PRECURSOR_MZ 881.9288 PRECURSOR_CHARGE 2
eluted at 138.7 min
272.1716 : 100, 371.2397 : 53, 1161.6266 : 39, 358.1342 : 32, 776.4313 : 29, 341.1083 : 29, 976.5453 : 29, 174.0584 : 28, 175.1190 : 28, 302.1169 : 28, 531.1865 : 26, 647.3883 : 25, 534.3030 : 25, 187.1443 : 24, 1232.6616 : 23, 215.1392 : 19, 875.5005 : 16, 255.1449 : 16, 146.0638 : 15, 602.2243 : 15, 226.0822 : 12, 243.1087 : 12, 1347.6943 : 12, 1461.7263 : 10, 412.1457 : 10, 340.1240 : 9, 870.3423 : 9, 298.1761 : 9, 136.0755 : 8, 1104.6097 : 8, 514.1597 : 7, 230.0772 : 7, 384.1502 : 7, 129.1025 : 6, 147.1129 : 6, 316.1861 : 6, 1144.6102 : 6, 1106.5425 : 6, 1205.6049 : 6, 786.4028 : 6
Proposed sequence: [Acetyl]-MQNDAGQTVELYVPR
Conf.: secure, 99%
Alternatives: none
Mods: acetylation on the N-terminus | Calculated mass: 1761.8356 Da | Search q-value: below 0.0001 | Taxon: Caenorhabditis elegans | Residues whose order the peaks leave open: none
Fragment annotation:
m/z 136.0755: imm. Y
m/z 146.0638: a1
m/z 174.0584: b1
m/z 175.1190: y1
m/z 230.0772: int ND
m/z 243.1087: int QN
m/z 255.1449: y2-NH3
m/z 272.1716: y2
m/z 302.1169: b2
m/z 358.1342: int QND
m/z 371.2397: y3
m/z 514.1597: b4-NH3
m/z 531.1865: b4
m/z 534.3030: y4
m/z 602.2243: b5
m/z 647.3883: y5
m/z 776.4313: y6
m/z 870.3423: b8-H2O
m/z 875.5005: y7
m/z 976.5453: y8
m/z 1104.6097: y9
m/z 1144.6102: y10-NH3
m/z 1161.6266: y10
m/z 1232.6616: y11
m/z 1347.6943: y12
m/z 1461.7263: y13

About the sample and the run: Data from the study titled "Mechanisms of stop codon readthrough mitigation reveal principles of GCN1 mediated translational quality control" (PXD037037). Organisms in this study: Caenorhabditis elegans and Homo sapiens. Proteins were proteolysed with trypsin. Instrument: Q Exactive HF, HCD.